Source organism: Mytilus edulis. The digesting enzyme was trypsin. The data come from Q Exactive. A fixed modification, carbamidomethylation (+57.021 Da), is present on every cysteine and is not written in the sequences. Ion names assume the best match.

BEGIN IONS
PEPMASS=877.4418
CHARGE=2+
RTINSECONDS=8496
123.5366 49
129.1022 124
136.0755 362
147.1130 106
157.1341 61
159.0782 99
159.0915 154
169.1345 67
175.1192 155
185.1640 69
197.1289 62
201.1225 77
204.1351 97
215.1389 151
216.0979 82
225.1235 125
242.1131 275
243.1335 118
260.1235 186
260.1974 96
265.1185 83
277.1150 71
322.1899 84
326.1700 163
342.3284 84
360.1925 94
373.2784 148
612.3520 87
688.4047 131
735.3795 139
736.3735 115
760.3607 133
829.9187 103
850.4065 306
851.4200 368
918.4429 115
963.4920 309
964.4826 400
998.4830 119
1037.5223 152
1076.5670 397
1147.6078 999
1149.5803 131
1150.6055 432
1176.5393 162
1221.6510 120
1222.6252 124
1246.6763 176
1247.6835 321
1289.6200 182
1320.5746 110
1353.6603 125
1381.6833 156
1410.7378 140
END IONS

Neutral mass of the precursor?
1752.869 Da. Working: subtract the proton mass 1.00728 from the m/z, then multiply by 2.

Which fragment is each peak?
| m/z | ion |
|---|---|
| 147.1130 | y1 |
| 260.1974 | y2 |
| 373.2784 | y3 |
| 688.4047 | y5 |
| 1037.5223 | y8 |
| 1150.6055 | y9 |
| 1221.6510 | y10 |
| 1381.6833 | y11 |
| 159.0782 | b2 |
| 260.1235 | b3 |
| 129.1022 | y1-H2O |
| 242.1131 | b3-H2O |
| 136.0755 | immonium Y |
| 159.0915 | immonium W |

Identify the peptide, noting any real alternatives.
TGTICAIDYAWEILK (confident, 99%)
Probably mixed in: ELTYVAIIDENGIFR [z=2] - y1 175.1192, b2 243.1335, y2 322.1899, y6 735.3795, y7 850.4065, y8 963.4920, y9 1076.5670, y10 1147.6078, y11 1246.6763